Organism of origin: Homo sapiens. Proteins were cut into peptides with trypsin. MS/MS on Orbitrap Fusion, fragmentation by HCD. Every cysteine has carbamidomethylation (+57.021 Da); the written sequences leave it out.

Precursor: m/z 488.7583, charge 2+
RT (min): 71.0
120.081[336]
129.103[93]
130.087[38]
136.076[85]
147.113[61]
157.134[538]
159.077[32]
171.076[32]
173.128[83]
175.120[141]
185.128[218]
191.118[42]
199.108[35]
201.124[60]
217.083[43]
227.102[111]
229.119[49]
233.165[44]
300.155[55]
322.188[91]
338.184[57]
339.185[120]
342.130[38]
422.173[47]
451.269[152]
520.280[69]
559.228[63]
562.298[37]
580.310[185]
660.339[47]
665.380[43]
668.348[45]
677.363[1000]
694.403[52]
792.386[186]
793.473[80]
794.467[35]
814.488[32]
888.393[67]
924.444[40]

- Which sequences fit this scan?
  ALDPEIYR
Estimated confidence: 99%

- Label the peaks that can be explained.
  136.076 imm Y; 157.134 a2; 175.120 y1; 185.128 b2; 199.108 internal-PE-CO; 201.124 internal-LD-CO; 227.102 internal-PE; 229.119 internal-LD; 300.155 b3; 338.184 y2; 339.185 y5 2+; 342.130 internal-DPE; 451.269 y3; 562.298 y4-H2O; 580.310 y4; 660.339 y5-NH3; 677.363 y5; 792.386 y6

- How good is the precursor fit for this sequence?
  The deviation from the calculated m/z of 488.7585 is -0.5 ppm.

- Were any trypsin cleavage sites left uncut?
  None.

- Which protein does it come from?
  UDP-N-acetylglucosamine transferase subunit ALG13 (ALG13, Q9NP73), residues 459 to 466.